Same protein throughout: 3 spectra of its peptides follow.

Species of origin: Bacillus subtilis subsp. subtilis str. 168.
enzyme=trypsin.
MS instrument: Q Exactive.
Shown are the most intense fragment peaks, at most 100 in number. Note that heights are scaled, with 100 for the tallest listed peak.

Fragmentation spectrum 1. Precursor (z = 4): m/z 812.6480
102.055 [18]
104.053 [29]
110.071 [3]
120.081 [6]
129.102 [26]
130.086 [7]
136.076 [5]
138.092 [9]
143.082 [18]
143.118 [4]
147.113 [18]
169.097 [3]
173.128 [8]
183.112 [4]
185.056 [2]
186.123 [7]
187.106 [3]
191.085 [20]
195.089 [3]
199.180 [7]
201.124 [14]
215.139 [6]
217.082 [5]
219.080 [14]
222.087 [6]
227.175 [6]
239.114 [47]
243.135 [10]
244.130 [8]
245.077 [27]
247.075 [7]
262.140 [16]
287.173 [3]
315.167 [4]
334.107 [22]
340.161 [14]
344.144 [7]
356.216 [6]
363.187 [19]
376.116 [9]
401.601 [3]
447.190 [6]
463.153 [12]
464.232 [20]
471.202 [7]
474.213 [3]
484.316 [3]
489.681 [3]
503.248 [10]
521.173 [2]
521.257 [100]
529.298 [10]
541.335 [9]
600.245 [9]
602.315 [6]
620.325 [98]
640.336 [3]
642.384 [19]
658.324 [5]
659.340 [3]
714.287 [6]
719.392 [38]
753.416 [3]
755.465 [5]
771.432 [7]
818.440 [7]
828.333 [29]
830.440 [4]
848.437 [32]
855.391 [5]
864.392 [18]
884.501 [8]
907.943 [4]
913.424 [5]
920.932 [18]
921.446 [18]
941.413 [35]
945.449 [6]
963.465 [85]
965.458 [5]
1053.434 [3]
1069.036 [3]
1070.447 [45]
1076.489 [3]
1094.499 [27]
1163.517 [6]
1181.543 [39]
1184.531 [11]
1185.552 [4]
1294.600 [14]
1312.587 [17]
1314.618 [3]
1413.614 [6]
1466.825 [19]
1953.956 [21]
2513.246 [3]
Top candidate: THTMENGGIELETGKELIISMDEVVGTTDK (99%)
Assignments:
m/z 521.257: y5+
m/z 620.325: y6+
m/z 963.465: y9+
m/z 239.114: b2+
m/z 1070.447: b10+
m/z 1181.543: y11+
m/z 719.392: y7+
m/z 941.413: b9+
m/z 848.437: y8+
m/z 104.053: immonium M
m/z 828.333: b8+
m/z 245.077: internal DE
m/z 1094.499: y10+
m/z 129.102: y1-H2O+
m/z 334.107: internal SMD
m/z 1953.956: b18+
m/z 464.232: y4+
m/z 191.085: internal SM-CO
m/z 363.187: y3+
m/z 864.392: b16++
m/z 147.113: y1+
m/z 102.055: immonium E
m/z 920.932: b17++
m/z 1312.587: b12+
m/z 262.140: y2+
m/z 1294.600: y12+
m/z 219.080: internal SM
m/z 201.124: internal IS
m/z 340.161: b3+
m/z 243.135: internal IE
m/z 503.248: y5-H2O+
m/z 600.245: b5+
m/z 376.116: internal MDE
m/z 173.128: internal IS-CO
m/z 244.130: y2-H2O+
m/z 247.075: internal MD
m/z 199.180: internal LI-CO
m/z 186.123: internal GK
m/z 344.144: internal DEV
m/z 471.202: b4+
m/z 130.086: y1-NH3+
m/z 714.287: b6+
m/z 227.175: internal LI
m/z 945.449: y9-H2O+
m/z 602.315: y6-H2O+
m/z 1413.614: b13+
m/z 1163.517: y11-H2O+
m/z 356.216: internal IEL
m/z 215.139: internal IE-CO
m/z 447.190: internal ISMD
m/z 855.391: b16-H2O++
m/z 217.082: internal TD
m/z 913.424: a9+
m/z 315.167: internal GKE
m/z 183.112: internal IS-H2O
m/z 830.440: y8-H2O+
m/z 1069.036: b20-NH3++
m/z 1314.618: b24++
m/z 287.173: internal TGK
m/z 110.071: immonium H
m/z 484.316: internal KELI
m/z 1053.434: b10-NH3+
m/z 1076.489: y10-H2O+

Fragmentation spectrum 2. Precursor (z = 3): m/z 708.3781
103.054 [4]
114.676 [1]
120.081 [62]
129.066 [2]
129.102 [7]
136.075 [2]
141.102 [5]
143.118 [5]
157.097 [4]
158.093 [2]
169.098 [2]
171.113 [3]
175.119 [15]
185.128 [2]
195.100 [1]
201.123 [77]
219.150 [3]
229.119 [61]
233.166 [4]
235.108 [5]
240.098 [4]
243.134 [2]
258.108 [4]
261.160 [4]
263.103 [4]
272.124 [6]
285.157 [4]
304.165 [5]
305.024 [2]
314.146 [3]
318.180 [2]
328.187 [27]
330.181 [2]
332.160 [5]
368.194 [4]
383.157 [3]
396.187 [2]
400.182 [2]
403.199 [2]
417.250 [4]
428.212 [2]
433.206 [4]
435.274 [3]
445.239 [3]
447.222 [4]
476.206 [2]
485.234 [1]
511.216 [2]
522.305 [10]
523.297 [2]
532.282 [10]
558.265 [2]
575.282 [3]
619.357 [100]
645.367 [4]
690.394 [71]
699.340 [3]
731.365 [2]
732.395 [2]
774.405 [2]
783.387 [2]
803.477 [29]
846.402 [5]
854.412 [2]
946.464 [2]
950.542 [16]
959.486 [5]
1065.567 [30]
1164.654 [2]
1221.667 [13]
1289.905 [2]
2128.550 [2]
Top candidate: DIVFGIEQGVDFIAPSFIR (99%)
Assignments:
m/z 619.357: y5+
m/z 201.123: a2+
m/z 690.394: y6+
m/z 120.081: immonium F
m/z 229.119: b2+
m/z 1065.567: y9+
m/z 803.477: y7+
m/z 328.187: b3+
m/z 950.542: y8+
m/z 175.119: y1+
m/z 1221.667: y11+
m/z 532.282: b5+
m/z 522.305: y4+
m/z 129.102: internal GV-CO
m/z 272.124: internal GVD
m/z 235.108: internal SF
m/z 143.118: internal GI-CO
m/z 959.486: b9+
m/z 332.160: internal PSF
m/z 304.165: internal VFG
m/z 141.102: internal AP-CO
m/z 645.367: b6+
m/z 263.103: internal DF
m/z 258.108: internal EQ
m/z 157.097: internal GV
m/z 285.157: internal QGV
m/z 417.250: internal IVFG
m/z 447.222: internal FGIE
m/z 261.160: internal FI
m/z 240.098: internal EQ-H2O
m/z 233.166: internal FI-CO
m/z 171.113: internal GI
m/z 435.274: y3+
m/z 169.098: internal AP
m/z 185.128: internal IA
m/z 774.405: b7+
m/z 403.199: internal APSF
m/z 1164.654: y10+
m/z 400.182: internal QGVD
m/z 428.212: internal GIEQ
m/z 731.365: y13-NH3++
m/z 318.180: internal FGI
m/z 158.093: y1-NH3+
m/z 243.134: internal IE

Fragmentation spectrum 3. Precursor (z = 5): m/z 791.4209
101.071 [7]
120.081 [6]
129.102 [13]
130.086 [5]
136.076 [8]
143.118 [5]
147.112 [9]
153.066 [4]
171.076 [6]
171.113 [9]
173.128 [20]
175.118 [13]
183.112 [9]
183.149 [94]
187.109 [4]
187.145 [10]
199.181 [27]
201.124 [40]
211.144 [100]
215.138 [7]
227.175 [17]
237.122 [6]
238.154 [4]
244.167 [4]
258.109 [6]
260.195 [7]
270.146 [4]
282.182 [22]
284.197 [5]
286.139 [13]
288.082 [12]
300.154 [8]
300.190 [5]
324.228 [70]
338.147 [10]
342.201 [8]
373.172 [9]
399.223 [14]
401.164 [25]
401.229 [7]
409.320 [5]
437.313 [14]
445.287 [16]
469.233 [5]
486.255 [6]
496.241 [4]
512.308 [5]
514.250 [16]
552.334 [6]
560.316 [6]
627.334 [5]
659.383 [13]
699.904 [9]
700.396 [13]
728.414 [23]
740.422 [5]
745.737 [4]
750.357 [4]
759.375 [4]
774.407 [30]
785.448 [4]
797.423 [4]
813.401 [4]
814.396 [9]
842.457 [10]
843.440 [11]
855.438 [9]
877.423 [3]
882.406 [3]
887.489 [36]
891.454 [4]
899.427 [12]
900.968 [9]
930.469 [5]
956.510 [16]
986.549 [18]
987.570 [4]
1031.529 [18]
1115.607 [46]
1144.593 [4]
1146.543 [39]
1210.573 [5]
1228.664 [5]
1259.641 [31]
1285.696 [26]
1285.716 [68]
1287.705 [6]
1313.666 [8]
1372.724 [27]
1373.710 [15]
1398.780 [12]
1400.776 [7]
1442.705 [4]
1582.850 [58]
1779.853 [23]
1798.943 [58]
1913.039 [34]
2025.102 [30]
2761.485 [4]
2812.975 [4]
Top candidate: ISVTYEGLVHDVEQGSTILLDDGLIGLEVLDVDAAKR (99%)
Assignments:
m/z 1285.716: y12+
m/z 1798.943: y17+
m/z 1115.607: y10+
m/z 201.124: b2+
m/z 887.489: y8+
m/z 2025.102: y19+
m/z 774.407: y7+
m/z 401.164: internal LDDG
m/z 282.182: b3-H2O+
m/z 173.128: a2+
m/z 986.549: y9+
m/z 956.510: y18++
m/z 445.287: y4+
m/z 399.223: internal EGLV
m/z 286.139: internal DGL
m/z 659.383: y6+
m/z 175.118: y1+
m/z 288.082: internal DDG
m/z 899.427: b17-H2O++
m/z 1398.780: y13+
m/z 842.457: y16++
m/z 699.904: y13++
m/z 183.112: b2-H2O+
m/z 814.396: b15++
m/z 300.154: internal EGL
m/z 136.076: immonium Y
m/z 1313.666: b12+
m/z 342.201: internal LLD
m/z 401.229: b4+
m/z 101.071: immonium Q
m/z 258.109: internal DAA
m/z 560.316: y5+
m/z 300.190: b3+
m/z 1228.664: y11+
m/z 284.197: internal GLI
m/z 891.454: y17-NH3++
m/z 1442.705: b13+
m/z 750.357: b7+

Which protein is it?
Pyruvate kinase (pyk, P80885).

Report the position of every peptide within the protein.
THTMENGGIELETGKELIISMDEVVGTTDK (74-103), ISVTYEGLVHDVEQGSTILLDDGLIGLEVLDVDAAKR (104-140), DIVFGIEQGVDFIAPSFIR (177-195).

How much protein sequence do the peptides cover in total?
Sequence coverage is 15% (86 of 585 residues).